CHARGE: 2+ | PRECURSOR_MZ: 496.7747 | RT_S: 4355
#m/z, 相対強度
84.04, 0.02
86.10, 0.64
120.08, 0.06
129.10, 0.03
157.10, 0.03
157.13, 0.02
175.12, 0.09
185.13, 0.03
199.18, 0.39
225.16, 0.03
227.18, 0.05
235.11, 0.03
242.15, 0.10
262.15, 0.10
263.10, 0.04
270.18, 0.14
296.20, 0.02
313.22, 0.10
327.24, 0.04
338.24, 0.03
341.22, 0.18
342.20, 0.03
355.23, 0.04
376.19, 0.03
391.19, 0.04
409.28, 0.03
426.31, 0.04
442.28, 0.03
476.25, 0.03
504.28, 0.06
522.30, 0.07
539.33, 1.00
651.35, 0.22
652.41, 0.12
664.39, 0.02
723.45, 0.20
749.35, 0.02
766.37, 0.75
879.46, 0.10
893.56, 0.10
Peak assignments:
mz,ion
175.12,y1
262.15,y2
391.19,y3
504.28,y4
651.35,y5
766.37,y6
879.46,y7
227.18,b2
342.20,b3
749.35,y6-NH3
199.18,a2
235.11,internal DF-CO
263.10,internal DF
376.19,internal IDF
84.04,immonium E-H2O
86.10,immonium L/I
120.08,immonium F
Proposed sequence: LIDFLESR (prob. 99%)
PTMs: none; Molecular formula: C45H73N11O14; Precursor mass error: +1.0 ppm; Share of listed intensity explained: 52%; Backbone bonds with an ion: 7 of 7; Source protein: RNA helicase (DDX17, S8EZK1); Protein positions: 263-270; Taxon: Toxoplasma gondii; Observed mass: 991.535 Da; Order taken from the database: none
Likely also present: VGLAIPGPLR [z=2] - b2 157.10, b3 270.18, b4 341.22, y4 442.28, y5 539.33, y6 652.41, y7 723.45, y9 893.56

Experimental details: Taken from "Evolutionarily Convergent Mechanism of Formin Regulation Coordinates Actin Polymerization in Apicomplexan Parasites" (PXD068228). The sample analysed here came from Toxoplasma gondii ME49. Protease: trypsin. MS/MS acquired on Orbitrap Eclipse.